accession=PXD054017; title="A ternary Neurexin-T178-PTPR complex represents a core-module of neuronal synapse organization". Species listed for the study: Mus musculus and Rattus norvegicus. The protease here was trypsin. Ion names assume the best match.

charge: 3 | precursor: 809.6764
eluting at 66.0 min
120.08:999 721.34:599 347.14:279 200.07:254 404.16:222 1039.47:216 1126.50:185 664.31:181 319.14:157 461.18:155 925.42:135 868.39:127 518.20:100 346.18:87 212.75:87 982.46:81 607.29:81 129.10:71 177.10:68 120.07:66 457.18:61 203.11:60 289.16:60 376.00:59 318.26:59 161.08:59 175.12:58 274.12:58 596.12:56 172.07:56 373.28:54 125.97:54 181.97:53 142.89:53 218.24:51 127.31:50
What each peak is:
- 175.12: y1
- 289.16: y3
- 346.18: y4
- 607.29: y7
- 664.31: y8
- 721.34: y9
- 868.39: y10
- 925.42: y11
- 982.46: y12
- 1039.47: y13
- 1126.50: y14
- 200.07: b3
- 347.14: b4
- 404.16: b5
- 461.18: b6
- 518.20: b7
- 172.07: a3
- 319.14: a4
- 120.08: imm F
Assignment: (fo)-GGGFGGGSSFGGGSGFSGGGFGGGGFGGGR (probable, 90%)
Molecular formula: C104H139N33O36
Calculated mass: 2426.0060 Da
Precursor mass error: +0.5 ppm
Share of listed intensity explained: 80%
Backbone bonds with an ion: 16 of 29
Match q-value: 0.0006
Protein match: Keratin, type II cytoskeletal 2 epidermal (KRT2, P35908)
Residues: 93-122
Taxon: Homo sapiens
Measured neutral mass: 2426.007 Da
Order not shown by the fragments: G1-G3, S8-F16, G24-F26